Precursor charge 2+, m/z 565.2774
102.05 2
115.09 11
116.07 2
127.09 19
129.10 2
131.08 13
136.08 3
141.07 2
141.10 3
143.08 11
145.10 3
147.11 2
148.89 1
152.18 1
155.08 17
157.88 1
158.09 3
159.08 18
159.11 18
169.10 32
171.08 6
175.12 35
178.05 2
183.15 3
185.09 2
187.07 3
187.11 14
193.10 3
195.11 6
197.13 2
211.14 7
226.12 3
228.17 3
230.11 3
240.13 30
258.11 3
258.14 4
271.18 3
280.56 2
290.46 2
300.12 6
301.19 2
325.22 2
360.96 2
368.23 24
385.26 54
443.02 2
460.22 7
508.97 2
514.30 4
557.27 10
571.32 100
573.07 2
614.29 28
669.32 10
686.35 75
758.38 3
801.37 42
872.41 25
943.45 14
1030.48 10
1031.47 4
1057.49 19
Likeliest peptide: VSAADN[+0.9840]GEPLR
Assignment confidence: near certain, 99%
PTMs: deamidation on N6; Error: -0.8 ppm; Precursor neutral mass: 1128.540 Da; Order not fixed by the main ion series: P9-L10
Marked peaks:
  102.05 Imm-E
  115.09 int AA-CO
  131.08 int SA-CO
  141.07 int SA-H2O
  143.08 int AA
  158.09 y1-NH3
  159.08 int SA
  159.11 a2
  169.10 b2-H2O
  175.12 y1
  183.15 int PL-CO
  187.07 int AD
  187.11 b2
  211.14 int PL
  230.11 int SAA
  240.13 b3-H2O
  258.11 int AAD
  258.14 b3
  271.18 y2-NH3
  368.23 y3-NH3
  385.26 y3
  514.30 y4
  571.32 y5
  669.32 y6-NH3
  686.35 y6
  801.37 y7
  872.41 y8
  943.45 y9
  1030.48 y10

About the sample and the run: Digest: trypsin. Instrument = Q Exactive HF.